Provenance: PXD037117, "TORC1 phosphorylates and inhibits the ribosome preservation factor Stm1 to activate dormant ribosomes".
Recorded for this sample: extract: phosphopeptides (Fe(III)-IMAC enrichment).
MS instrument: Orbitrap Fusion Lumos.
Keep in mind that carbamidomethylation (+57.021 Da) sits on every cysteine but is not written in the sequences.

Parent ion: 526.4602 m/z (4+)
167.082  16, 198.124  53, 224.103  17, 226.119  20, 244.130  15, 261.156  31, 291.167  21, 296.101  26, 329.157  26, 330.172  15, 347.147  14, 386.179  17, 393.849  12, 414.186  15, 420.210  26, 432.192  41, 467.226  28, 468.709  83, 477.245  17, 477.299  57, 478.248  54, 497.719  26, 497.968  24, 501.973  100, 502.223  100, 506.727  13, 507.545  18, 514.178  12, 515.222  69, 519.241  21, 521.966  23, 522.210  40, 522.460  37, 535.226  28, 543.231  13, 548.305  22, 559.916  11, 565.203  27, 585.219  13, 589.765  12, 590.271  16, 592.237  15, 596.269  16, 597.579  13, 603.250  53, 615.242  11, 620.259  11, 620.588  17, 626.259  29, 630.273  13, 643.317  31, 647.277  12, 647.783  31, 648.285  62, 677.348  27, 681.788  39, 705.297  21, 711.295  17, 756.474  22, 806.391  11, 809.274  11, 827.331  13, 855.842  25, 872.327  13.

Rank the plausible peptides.
1. KS(ph)PGDEDDKDCKEEENK, 0.99

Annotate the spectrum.
198.124: b2-H3PO4
244.130: y2-NH3
261.156: y2
296.101: b2
393.849: y9+++
432.192: y10+++
467.226: b5-H3PO4
468.709: y7++
514.178: int PGDED
519.241: y4
522.210: parent-NH3++++
522.460: parent-NH3++++ isotope
535.226: b10-H3PO4++
565.203: b5
590.271: y9++
596.269: b6-H3PO4
603.250: y15+++
615.242: b11-H3PO4++
630.273: y5-H2O
647.783: y10++
648.285: y5
705.297: y11++
711.295: b7-H3PO4
809.274: b7
827.331: y13++
855.842: y14++

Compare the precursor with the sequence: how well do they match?
Calculation gives m/z 526.4610, hence an error of -1.4 ppm.

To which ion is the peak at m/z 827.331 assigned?
For m/z 827.331, the assignment is y13++: the last 13 residues (DEDDKDCKEEENK), charge 2+.